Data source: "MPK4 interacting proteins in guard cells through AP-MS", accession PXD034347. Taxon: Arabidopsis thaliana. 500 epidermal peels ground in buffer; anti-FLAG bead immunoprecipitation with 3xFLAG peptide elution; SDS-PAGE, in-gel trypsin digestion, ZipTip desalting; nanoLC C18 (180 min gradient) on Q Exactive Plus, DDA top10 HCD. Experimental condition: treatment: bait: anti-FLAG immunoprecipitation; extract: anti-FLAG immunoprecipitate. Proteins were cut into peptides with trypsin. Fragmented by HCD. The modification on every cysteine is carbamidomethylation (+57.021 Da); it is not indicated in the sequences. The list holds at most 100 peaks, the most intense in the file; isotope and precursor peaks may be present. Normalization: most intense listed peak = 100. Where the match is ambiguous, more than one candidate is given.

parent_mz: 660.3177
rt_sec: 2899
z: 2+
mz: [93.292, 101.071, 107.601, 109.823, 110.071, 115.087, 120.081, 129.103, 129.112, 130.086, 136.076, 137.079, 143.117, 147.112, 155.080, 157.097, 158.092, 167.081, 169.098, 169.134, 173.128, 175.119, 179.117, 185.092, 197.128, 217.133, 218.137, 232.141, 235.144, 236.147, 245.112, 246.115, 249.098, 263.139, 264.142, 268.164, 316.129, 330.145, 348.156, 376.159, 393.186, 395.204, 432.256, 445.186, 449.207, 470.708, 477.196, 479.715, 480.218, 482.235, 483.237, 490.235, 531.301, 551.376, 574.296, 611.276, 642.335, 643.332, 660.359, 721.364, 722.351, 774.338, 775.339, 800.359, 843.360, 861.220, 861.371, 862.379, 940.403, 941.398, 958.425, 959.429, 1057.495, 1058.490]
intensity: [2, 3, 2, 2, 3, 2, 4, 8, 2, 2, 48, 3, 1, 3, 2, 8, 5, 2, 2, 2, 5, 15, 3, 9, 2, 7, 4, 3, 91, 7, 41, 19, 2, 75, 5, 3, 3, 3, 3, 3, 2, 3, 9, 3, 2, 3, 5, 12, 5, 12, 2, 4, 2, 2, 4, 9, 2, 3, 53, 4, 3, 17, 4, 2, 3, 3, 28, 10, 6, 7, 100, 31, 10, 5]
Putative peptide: VYVPSYESYGR
Probability correct: 99%
Alternatives: none
Elemental formula: C61H86N14O19 | Calculated monoisotopic mass: 1318.6194 Da | Precursor error: +1.1 ppm | Intensity explained: 71% | Bond coverage: 9 of 10 | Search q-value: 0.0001 | Observed mass: 1318.621 Da | Residues the ladder does not order: V1-Y2
Explained peaks: Imm-R = 129.112, Imm-Y = 136.076, Imm-Y M+1 = 137.079, PS-CO internal = 157.097, y1-NH3 = 158.092, PS-H2O internal = 167.081, VP-CO internal = 169.134, y1 = 175.119, PS internal = 185.092, VP internal = 197.128, y2 = 232.141, a2 = 235.144, a2 M+1 = 236.147, b2 = 263.139, b2 M+1 = 264.142, PSY-H2O internal = 330.145, PSY internal = 348.156, y3 = 395.204, y8-H2O++ = 470.708, PSYE internal = 477.196, y8++ = 479.715, y8++ M+1 = 480.218, y4 = 482.235, y4 M+1 = 483.237, y5 = 611.276, y6 = 774.338, y6 M+1 = 775.339, y7-H2O = 843.360, y7 = 861.371, y7 M+1 = 862.379, y8-NH3 = 941.398, y8 = 958.425, y8 M+1 = 959.429, y9 = 1057.495, y9 M+1 = 1058.490